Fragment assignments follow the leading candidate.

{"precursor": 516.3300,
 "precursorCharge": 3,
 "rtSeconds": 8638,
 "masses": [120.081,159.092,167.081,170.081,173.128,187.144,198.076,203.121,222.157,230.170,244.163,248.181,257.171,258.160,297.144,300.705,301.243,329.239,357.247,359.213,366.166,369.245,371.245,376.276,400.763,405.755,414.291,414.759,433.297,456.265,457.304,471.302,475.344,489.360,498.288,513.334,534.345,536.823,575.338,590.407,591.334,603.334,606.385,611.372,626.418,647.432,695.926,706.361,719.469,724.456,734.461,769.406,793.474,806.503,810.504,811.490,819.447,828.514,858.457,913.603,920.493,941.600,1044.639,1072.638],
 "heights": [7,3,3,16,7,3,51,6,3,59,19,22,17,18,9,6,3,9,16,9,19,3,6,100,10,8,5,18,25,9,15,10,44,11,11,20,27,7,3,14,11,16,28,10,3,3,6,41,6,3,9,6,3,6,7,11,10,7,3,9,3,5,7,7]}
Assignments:
intact tag	230.170
b2++	258.160
b4++	371.245
y1	376.276
b5-H2O++	405.755
b5++	414.759
b6++	471.302
y2	475.344
b2-NH3	498.288
b7++	536.823
y3	606.385
b3-NH3	611.372
y4	719.469
b4-NH3	724.456
y5	806.503
b5-H2O	810.504
b5-NH3	811.490
b5	828.514
a6	913.603
b6	941.600
a7	1044.639
b7	1072.638
Leading candidate: (+229.16)-REILSLMVK(+229.16)
Reliability: 99%
Calculated mass: 1545.9682 Da
Precursor mass error: -0.0 ppm
Intensity explained: 44%
Backbone bonds with an ion: 6 of 8
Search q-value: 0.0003
From protein: TNF receptor-associated factor 6 (TRAF6, Q9Y4K3)
Organism: Homo sapiens
Neutral mass: 1545.968 Da
Order not shown by the fragments: R1-E2

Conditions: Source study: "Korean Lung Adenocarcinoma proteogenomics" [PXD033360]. This sample is of Homo sapiens origin. Conditions of this sample: material: lung tissue; clinical group: never-smoker lung adenocarcinoma without EGFR or ALK alteration; extract: tryptic peptides, high-pH reversed-phase fraction, global proteome; fraction: 5. Peptides were produced with trypsin as the protease. Mass spectrometer Q Exactive, fragmentation HCD.